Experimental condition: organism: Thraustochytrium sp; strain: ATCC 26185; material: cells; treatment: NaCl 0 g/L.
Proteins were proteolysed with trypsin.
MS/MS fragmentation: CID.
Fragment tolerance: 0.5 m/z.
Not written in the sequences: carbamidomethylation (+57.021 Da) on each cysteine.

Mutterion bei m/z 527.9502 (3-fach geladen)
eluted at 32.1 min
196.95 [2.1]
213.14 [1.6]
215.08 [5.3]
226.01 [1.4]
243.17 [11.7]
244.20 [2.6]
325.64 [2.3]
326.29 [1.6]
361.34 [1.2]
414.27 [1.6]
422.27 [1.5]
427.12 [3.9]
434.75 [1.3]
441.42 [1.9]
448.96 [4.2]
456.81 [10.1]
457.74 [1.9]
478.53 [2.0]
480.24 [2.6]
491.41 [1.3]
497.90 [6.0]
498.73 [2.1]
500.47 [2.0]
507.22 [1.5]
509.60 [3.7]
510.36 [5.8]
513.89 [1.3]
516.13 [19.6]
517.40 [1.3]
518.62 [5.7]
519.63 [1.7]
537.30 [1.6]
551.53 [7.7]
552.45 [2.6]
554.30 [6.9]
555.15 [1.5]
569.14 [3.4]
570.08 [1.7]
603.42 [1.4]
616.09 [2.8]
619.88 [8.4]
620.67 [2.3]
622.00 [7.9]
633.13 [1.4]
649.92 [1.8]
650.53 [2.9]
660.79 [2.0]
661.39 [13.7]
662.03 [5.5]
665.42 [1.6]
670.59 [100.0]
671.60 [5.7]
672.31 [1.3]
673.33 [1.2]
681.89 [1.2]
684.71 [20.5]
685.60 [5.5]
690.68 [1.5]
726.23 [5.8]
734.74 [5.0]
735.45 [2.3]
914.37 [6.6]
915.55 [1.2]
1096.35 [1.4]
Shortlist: {"LETMLGDTAVAVHPK": "99%"}
Formula: C69H116N18O22S
Mass error: +3.5 ppm
Explained intensity: 48%
Bonds covered: 7 of 14
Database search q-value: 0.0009
Order not fixed by the main ion series: L1-E2, G6-A9, V12-K15
Matched peaks: y4+ = 480.24, y5+ = 551.53, y6+ = 650.53, y10++ = 497.90, y11++ = 554.30, y12++ = 619.88, y13++ = 670.59, b2+ = 243.17, b10++ = 516.13, y5+ isotope = 552.45